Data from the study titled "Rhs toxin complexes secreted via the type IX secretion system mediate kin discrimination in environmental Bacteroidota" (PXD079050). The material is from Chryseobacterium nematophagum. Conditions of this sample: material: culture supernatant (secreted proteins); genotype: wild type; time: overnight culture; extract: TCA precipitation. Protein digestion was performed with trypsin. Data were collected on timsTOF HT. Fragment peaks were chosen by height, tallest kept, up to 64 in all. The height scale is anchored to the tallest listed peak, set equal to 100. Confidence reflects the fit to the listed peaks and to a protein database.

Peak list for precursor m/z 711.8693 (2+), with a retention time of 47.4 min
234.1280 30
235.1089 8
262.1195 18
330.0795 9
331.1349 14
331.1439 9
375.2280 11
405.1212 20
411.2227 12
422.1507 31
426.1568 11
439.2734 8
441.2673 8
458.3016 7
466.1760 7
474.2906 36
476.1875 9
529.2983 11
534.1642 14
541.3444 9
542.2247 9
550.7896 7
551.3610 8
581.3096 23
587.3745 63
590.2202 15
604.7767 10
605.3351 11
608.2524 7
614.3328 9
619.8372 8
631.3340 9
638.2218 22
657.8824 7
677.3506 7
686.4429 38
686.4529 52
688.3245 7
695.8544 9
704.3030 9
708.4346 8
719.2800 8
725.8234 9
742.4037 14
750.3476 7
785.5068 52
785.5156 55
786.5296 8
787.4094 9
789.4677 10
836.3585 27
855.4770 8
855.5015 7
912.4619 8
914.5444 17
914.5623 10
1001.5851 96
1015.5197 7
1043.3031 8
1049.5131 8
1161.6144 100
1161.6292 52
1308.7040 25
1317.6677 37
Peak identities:
375.2280  y3 +DIK
474.2906  y4 +V
587.3745  y5 +L
686.4429  y6 +V
785.5156  y7 +V
914.5623  y8 +E
1001.5851  y9 +S
1161.6144  y10 +C[Carbamidomethyl]
581.3096  y10^2
262.1195  b2 +NF
422.1507  b3 +C[Carbamidomethyl]
638.2218  b5 +SE
836.3585  b7 +VV
405.1212  b3-17
719.2800  b6-18
441.2673  int(EVVL)
Candidate peptides:
1. NFC[Carbamidomethyl]SEVVLVDIK: 99%
Molecular formula: C63H103N15O20S
Calculated monoisotopic mass: 1421.7225 Da
Matched intensity: 47%
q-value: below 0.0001
Neutral mass: 1421.724 Da
Residues the ladder does not order: N1-F2, D10-K12